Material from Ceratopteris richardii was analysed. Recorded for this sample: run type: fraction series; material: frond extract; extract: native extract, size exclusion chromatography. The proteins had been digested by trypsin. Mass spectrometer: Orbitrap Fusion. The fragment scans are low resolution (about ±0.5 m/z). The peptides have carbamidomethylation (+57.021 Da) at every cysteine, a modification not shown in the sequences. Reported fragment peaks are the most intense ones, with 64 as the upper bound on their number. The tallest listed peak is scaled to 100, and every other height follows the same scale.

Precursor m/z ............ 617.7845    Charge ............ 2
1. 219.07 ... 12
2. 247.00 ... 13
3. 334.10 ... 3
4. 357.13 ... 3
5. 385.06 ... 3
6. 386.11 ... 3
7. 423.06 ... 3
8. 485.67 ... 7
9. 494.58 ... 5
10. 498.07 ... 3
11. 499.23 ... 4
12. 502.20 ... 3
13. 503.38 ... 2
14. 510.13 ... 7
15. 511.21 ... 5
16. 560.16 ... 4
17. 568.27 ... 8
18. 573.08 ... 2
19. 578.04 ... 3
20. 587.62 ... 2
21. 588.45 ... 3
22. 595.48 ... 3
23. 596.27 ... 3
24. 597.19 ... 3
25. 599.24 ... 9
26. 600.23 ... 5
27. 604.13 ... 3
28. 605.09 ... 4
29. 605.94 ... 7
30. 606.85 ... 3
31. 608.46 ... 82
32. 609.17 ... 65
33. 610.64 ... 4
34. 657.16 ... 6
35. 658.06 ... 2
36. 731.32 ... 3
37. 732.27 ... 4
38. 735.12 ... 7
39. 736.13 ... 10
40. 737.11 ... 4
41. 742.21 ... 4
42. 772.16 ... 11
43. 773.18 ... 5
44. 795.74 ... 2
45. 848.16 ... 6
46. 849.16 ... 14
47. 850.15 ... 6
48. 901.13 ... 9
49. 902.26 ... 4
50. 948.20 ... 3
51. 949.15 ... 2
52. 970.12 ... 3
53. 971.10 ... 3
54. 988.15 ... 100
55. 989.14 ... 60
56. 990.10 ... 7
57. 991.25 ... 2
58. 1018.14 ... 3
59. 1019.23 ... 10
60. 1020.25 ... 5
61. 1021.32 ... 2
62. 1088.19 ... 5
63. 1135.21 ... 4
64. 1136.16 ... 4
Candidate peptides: {"VFSEDFSFEK": "99%"}
Formula: C58H79N11O19
Cleavages seen: 7 of 9
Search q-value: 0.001
Precursor neutral mass: 1233.554 Da
Order not fixed by the main ion series: F8-K10
Ions assigned:
219.07	a_2
247.00	b_2
334.10	b_3
423.06	y_3
494.58	y_8(2+)
510.13	y_4
560.16	b_5-H2O
568.27	y_9(2+)
578.04	b_5
608.46	parent-H2O(2+)
657.16	y_5
658.06	y_5 isotope
772.16	y_6
773.18	y_6 isotope
901.13	y_7
902.26	y_7 isotope
988.15	y_8
989.14	y_8 isotope